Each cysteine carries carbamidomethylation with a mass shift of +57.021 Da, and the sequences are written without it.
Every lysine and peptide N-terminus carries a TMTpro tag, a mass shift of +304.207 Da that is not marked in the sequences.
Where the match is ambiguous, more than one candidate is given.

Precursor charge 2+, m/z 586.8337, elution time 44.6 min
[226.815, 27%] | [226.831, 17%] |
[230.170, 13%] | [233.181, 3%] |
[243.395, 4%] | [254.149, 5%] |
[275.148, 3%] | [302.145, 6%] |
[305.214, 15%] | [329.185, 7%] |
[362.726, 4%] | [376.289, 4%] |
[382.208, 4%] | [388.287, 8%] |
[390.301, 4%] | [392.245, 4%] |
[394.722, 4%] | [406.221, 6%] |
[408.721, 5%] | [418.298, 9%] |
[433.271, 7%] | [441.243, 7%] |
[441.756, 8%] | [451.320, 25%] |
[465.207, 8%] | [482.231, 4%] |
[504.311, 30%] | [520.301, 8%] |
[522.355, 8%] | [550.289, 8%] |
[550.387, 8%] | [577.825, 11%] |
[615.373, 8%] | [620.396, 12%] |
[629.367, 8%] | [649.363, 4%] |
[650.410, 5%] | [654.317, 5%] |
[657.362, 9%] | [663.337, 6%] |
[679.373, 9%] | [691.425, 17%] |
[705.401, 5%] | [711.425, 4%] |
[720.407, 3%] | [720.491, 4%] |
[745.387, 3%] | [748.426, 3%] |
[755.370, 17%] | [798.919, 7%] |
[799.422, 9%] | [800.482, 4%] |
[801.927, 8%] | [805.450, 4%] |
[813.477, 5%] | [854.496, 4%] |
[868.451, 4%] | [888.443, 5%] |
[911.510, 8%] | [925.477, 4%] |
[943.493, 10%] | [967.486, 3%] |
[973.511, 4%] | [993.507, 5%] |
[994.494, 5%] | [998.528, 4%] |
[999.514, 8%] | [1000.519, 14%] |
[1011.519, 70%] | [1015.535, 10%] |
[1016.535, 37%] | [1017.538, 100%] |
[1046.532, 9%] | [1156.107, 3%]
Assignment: LTTAYGSR, highly likely
PTMs: only the fixed ones
Elemental formula: C45[13C]7H86N12[15N]2O16
Monoisotopic mass: 1171.6522 Da
Mass error: +0.6 ppm
Explained intensity: 17%
Bond coverage: 7 of 7
Taxon: Bdellovibrio bacteriovorus
Precursor neutral mass: 1171.653 Da
Order taken from the database: none
Fragment annotation:
302.145: y3-NH3
305.214: whole tag
390.301: a1
418.298: b1
465.207: y4-NH3
482.231: y4
577.825: parent-H2O++
620.396: b3
654.317: y6
691.425: b4
755.370: y7
854.496: b5
911.510: b6
998.528: b7

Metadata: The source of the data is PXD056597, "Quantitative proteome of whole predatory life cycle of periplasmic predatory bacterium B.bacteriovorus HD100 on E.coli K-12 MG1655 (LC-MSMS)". The biological material was derived from Bdellovibrio bacteriovorus HD100. Sample conditions: strain: HD100 and K-12 MG1655; material: cell pellet; genotype: wild type; medium: Ca/HEPES buffer. The peptides result from digestion with trypsin. The experiment used Orbitrap Fusion Lumos as its mass spectrometer.